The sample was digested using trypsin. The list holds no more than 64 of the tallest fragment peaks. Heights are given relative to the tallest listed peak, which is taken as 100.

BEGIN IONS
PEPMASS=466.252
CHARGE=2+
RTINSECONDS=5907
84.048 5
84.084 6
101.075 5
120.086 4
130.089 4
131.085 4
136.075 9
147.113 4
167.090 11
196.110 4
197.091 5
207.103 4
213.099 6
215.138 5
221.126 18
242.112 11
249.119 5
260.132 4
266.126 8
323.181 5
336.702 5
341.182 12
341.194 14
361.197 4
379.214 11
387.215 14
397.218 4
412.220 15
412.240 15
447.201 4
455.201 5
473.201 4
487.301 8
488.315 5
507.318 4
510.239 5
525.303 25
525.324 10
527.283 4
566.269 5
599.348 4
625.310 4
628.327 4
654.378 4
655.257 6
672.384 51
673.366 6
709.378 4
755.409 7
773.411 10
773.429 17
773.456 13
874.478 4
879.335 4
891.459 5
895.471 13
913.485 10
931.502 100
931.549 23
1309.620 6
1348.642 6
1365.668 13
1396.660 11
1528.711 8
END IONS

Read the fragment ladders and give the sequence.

Converting the precursor at m/z 466.252 (2+) to neutral mass gives 930.489 Da.

In the y series, reading runs from the C-terminus and begins at water plus a proton (19.018):
y1 147.113: +128.095 = K
y2 341.194: +194.081 = H(+57.02)
y3 412.240: +71.046 = A
y4 525.324: +113.084 = L/I
y5 672.384: +147.060 = F
y6 773.429: +101.045 = T
y7 874.478: +101.049 = T
From the end of the y ladder to the whole peptide (MH+): 57.02 = G

Matched to GTTFLAH[Carbamidomethyl]K, 930.492 Da calc. Telling L from I takes more than these masses.

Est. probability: 90%
Annotation: imm K-17 = 84.084, y1-17 = 130.089, a2 = 131.085, y1 = 147.113, b3-18 = 242.112, b3 = 260.132, y2-18 = 323.181, y5(2+) = 336.702, y2 = 341.194, internal LAH[Carbamidomethyl] = 379.214, y6(2+) = 387.215, y3 = 412.240, y4 = 525.324, y5 = 672.384, y6-18 = 755.409, y6 = 773.429, y7 = 874.478, parent = 931.502